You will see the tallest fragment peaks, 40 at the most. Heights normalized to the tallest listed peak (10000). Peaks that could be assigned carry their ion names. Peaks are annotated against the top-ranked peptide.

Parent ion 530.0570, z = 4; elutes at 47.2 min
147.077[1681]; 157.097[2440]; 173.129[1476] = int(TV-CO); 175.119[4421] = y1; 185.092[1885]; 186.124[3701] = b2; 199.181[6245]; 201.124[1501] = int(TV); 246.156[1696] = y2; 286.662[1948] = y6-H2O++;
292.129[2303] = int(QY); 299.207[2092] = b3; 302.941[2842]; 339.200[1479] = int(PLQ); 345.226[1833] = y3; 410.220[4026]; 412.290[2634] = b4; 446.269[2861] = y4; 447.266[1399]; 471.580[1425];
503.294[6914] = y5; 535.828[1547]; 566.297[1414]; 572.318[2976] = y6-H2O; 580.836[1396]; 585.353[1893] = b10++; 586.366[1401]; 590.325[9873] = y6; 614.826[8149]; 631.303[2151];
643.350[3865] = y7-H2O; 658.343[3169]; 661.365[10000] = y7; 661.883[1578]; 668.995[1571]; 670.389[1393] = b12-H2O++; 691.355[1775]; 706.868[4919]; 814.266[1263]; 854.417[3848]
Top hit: GKIIKPLQYQSTVASGTVAR
Estimated confidence: confident
Not ruled out: n/a
PTMs: none
Chemical formula: C94H161N27O28
Calculated mass: 2116.2004 Da
Error: -0.7 ppm
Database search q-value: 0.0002
From protein: Nucleolar GTP-binding protein 2 (GNL2, Q13823)
Protein positions: 54-73
Taxon: Homo sapiens
Precursor neutral mass: 2116.199 Da
Residues the ladder does not order: G1-K2, K5-Q10, S11-V13

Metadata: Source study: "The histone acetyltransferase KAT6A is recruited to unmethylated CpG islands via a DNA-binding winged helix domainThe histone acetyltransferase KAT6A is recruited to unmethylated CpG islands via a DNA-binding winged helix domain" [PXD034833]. The biological material was derived from Homo sapiens. Recorded for this sample: strain: HEK293; material: cells; extract: FLAG immunoprecipitation. Protein cleavage by trypsin. Recorded with HCD fragmentation (instrument: Q Exactive HF).